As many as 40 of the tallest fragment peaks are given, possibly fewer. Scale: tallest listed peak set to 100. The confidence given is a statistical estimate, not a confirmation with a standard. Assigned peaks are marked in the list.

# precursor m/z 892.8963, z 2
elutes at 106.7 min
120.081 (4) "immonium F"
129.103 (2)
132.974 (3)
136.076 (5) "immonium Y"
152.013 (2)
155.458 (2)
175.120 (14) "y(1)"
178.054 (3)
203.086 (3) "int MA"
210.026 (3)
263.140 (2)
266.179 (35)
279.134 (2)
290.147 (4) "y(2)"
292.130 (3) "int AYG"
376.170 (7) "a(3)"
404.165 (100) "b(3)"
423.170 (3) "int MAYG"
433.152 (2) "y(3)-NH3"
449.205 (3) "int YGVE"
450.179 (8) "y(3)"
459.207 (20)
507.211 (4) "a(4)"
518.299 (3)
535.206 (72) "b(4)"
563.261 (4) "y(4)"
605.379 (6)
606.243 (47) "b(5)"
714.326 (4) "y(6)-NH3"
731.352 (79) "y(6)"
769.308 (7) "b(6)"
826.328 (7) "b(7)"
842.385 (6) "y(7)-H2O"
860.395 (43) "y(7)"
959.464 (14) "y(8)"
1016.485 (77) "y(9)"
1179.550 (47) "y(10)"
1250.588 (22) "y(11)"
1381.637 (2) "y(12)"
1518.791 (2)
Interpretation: C(pyrocam)FLMAYGVEPALC(cam)DR
How sure: medium, 70%
Not ruled out: anything else, very low, 30%
Measured neutral mass: 1783.778 Da

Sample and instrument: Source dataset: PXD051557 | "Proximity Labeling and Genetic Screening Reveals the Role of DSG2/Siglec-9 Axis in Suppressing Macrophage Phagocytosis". Derived from Homo sapiens. Experimental condition: strain: A375 melanoma cell line; material: cells; extract: streptavidin enrichment of biotinylated proteins. Digest: trypsin. Spectra were acquired by HCD fragmentation; the instrument was Q Exactive.